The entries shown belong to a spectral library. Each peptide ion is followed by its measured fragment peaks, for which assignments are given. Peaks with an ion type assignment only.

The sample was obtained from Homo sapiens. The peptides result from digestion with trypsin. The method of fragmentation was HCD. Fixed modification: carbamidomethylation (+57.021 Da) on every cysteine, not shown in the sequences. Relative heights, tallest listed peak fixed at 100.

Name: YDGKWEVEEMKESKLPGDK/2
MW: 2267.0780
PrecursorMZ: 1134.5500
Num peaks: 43
129.103 11 y1-H2O
136.076 4 Imm-Y
186.125 12 GK internal
262.142 3 y2
270.109 5 PGD internal
319.164 4 y3
398.206 8 y4-H2O
416.216 100 y4
446.206 4 b4-H2O
464.218 4 b4
529.301 12 y5
632.287 3 b5-H2O
650.294 12 b5
744.427 8 y7
779.336 12 b6
873.464 9 y8
878.408 13 b7
902.957 9 y15^2+
917.944 5 b15-H2O^2+
926.949 10 b15^2+
966.991 2 y16^2+
975.482 7 b16^2+
986.500 4 y17-H2O^2+
995.505 42 y17^2+
1001.570 8 y9
1007.459 4 b8
1053.015 3 y18^2+
1061.501 31 b18^2+
1125.548 31 parent-H2O^2+
1132.616 7 y10
1136.497 6 b9
1261.653 9 y11
1267.531 5 b10
1390.693 14 y12
1395.642 3 b11
1489.770 9 y13
1524.676 4 b12
1611.698 2 b13
1618.807 9 y14
1739.797 8 b14
1804.885 12 y15
1834.881 12 b15-H2O
1852.891 27 b15
Chance of being right: 0.99